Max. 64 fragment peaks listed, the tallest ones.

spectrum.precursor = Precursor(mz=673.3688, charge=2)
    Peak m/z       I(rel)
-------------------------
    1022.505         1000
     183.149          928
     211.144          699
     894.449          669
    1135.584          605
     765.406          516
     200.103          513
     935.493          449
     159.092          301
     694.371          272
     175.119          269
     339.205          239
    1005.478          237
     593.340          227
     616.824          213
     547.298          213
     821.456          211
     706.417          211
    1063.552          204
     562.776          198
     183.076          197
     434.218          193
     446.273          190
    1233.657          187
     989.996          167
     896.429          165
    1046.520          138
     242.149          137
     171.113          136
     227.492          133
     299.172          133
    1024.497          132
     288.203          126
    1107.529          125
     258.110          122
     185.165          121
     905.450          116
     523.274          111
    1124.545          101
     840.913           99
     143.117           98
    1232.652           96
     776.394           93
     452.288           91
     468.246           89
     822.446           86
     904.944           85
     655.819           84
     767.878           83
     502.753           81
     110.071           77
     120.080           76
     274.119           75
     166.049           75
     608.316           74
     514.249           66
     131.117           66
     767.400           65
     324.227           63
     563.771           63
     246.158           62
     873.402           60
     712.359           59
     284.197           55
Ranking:
1) LPIQEAFLGAMR	99%
Mods: none; Elemental formula: C61H100N16O16S; Explained intensity: 55%; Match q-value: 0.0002; Source protein: Plasma serine protease inhibitor (SERPINA5, Q9N2I2); Residues: 135-146; Neutral mass: 1344.723 Da; Order taken from the database: G9-M11
Peak annotations: y9 (1022.505), a2 (183.149), b2 (211.144), y8 (894.449), y10 (1135.584), y7 (765.406), y6 (694.371), y1 (175.119), int(PIQ) (339.205), y9-NH3 (1005.478), y11 2+ (616.824), y5 (547.298), y4 (434.218), int(IQ) (242.149), int(LG) (171.113), int(QE) (258.110), int(LG-CO) (143.117), y11 (1232.652), b4 (452.288), int(PIQE) (468.246), y9-H2O 2+ (502.753), imm. F (120.080), y11-NH3 2+ (608.316), b3 (324.227)

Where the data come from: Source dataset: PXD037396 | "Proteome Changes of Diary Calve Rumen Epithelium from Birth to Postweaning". Sample species: Bos taurus. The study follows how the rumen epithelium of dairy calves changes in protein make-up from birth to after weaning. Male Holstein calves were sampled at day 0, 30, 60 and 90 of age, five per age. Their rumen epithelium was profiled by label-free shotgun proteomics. Recorded for this sample: strain: Holstein; material: rumen epithelium. Cleaved with trypsin. How were the spectra acquired? On Q Exactive HF, using HCD.